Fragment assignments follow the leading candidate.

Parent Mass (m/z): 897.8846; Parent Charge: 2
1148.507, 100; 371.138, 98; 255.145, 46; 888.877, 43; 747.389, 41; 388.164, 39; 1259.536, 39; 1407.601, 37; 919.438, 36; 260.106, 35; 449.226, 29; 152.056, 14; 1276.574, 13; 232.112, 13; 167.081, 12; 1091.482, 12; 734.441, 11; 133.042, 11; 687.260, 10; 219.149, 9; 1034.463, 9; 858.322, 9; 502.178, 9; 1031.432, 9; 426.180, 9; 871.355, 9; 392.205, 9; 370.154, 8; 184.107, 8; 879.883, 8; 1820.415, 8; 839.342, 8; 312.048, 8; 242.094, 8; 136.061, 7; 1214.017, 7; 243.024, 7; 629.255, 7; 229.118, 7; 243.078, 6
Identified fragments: 255.15 (y2), 392.21 (y3), 449.23 (y4), 747.39 (y8), 919.44 (y10), 1034.46 (y11), 1091.48 (y12), 1148.51 (y13), 1276.57 (y14), 1407.60 (y15), 260.11 (b2), 388.16 (b3), 839.34 (b17^2+), 1259.54 (y14-NH3), 242.09 (b2-H2O), 243.08 (b2-NH3), 370.15 (b3-H2O), 371.14 (b3-NH3), 502.18 (b4-NH3), 629.26 (b5-H2O), 687.26 (b6-NH3), 858.32 (b8-H2O), 232.11 (a2), 888.88 (prec-H2O^2+)
Best hit: QMQMQGGDGDGGALGHHV
Assignment confidence: 0.99
Also possible: none found
Formula: C71H111N25O26S2; Theoretical neutral mass: 1793.7574 Da; Bonds covered: 12 of 17; Species: Homo sapiens; Residues whose order the peaks leave open: Q1-M2, G9-D10, G11-L14

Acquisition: The biological material was derived from Homo sapiens. Dissociation method: HCD.